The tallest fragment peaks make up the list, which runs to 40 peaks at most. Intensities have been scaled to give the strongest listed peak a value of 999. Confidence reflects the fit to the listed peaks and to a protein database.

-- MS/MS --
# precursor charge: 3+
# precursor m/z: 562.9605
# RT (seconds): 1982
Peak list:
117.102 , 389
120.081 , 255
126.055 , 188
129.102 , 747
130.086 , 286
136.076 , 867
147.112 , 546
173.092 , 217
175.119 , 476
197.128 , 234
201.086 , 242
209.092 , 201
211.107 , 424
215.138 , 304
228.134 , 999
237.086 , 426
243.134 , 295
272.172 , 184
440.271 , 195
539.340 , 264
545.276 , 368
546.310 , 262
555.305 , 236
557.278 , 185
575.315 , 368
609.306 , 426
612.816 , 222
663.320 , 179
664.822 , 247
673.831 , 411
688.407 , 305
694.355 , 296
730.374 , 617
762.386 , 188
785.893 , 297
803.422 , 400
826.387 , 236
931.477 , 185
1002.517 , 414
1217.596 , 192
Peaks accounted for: 129.102 (y1-18), 130.086 (y1-17), 147.112 (y1), 211.107 (b2-17), 215.138 (int. IE-28), 228.134 (b2), 243.134 (int. IE), 557.278 (precursor-17^3), 575.315 (y5), 609.306 (y11^2), 664.822 (y12-18^2), 673.831 (y12^2), 688.407 (y6), 730.374 (y13^2), 785.893 (y14-17^2), 803.422 (y7), 931.477 (y8), 1002.517 (y9), 1217.596 (y11)
Call: VQIESQAQDLGQKDK, probability 99%
Calculated monoisotopic mass: 1685.8584 Da | Intensity explained: 56% | Bonds covered: 9 of 14 | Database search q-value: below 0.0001 | Taxon: Mus musculus | Observed mass: 1685.860 Da | Order not fixed by the main ion series: V1-Q2, S5-Q6, G11-D14

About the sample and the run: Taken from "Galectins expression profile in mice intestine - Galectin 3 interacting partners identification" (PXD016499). The sample comes from Mus musculus. Sample details: strain: C57BL/6; material: jejunum enterocytes. Enzyme used for proteolysis: trypsin. Fragmentation = HCD.